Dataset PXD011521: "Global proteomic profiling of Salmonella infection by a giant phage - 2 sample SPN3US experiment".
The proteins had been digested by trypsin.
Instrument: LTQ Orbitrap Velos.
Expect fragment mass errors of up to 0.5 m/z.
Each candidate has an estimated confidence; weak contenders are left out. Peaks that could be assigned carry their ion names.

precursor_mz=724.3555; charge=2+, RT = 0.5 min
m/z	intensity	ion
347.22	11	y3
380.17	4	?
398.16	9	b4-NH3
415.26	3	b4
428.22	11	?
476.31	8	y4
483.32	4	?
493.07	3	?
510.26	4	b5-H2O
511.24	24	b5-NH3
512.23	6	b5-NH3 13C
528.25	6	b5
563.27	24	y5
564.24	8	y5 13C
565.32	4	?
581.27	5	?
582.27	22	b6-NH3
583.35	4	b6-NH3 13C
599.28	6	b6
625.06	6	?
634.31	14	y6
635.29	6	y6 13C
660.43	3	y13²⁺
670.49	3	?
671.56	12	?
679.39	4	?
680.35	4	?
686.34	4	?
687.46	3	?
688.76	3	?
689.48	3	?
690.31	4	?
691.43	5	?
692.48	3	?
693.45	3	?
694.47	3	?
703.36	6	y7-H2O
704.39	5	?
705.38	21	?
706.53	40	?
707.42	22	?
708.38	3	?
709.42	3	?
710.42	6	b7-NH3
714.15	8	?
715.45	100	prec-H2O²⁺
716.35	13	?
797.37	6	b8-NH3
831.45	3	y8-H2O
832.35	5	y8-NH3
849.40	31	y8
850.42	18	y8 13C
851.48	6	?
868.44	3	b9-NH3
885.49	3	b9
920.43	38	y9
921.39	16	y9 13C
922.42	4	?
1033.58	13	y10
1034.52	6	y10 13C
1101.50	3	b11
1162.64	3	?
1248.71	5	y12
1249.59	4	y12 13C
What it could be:
  QASQLAQSASETAR | 99%
Modifications: none; Molecular formula: C57H98N20O24; Monoisotopic mass: 1446.7063 Da; Error: -6.8 ppm; Intensity explained: 66%; Backbone bonds with an ion: 9 of 13; Precursor neutral mass: 1446.696 Da; Stretches of unproven order: S3-Q4, Q7-S8, T12-R14